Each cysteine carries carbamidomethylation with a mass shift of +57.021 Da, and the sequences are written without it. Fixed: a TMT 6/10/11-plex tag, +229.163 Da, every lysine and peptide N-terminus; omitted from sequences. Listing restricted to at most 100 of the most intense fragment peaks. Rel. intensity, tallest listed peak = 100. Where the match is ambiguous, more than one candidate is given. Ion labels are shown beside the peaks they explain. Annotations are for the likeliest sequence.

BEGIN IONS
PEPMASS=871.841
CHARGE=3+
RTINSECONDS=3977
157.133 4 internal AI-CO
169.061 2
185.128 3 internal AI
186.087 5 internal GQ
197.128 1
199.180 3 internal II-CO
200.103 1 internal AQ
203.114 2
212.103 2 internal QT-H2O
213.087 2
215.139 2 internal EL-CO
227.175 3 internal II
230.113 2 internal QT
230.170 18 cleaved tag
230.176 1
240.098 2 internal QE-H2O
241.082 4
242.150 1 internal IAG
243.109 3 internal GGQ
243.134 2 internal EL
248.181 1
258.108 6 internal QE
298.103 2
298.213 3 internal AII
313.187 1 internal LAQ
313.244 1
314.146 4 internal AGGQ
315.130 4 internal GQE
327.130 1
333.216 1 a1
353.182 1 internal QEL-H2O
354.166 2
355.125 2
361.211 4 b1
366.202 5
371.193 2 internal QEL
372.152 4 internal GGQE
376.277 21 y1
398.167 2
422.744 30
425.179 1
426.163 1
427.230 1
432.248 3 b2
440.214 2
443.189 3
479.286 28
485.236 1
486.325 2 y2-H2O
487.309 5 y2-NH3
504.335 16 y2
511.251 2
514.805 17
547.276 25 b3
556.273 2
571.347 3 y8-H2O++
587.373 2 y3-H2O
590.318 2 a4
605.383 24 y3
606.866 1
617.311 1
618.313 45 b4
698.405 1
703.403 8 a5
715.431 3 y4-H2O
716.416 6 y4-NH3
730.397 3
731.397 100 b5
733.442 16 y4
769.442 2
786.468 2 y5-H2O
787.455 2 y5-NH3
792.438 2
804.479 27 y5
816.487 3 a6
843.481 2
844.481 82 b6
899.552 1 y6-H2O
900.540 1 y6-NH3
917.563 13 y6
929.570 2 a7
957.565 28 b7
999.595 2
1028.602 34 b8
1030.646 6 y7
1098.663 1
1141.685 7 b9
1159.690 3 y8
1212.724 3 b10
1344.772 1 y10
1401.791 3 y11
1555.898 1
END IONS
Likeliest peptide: MADAIILAIAGGQELLAQTQK
Confidence in the match: 0.99
PTMs: only the fixed ones | Molecular formula: C110[13C]8H203N27[15N]2O34S | Explained intensity: 81% | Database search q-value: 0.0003 | Protein match: Protein transport protein Sec31A (Sec31a, Q9Z2Q1) | Position in protein: 595-615 | Observed mass: 2612.501 Da

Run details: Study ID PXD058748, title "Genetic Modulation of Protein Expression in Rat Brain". Taxonomy: Rattus norvegicus. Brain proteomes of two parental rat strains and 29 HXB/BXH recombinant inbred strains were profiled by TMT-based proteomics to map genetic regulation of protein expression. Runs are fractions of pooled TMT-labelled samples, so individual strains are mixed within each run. Conditions of this sample: material: whole brain. The sample was digested using trypsin. Instrument: Orbitrap Fusion, HCD.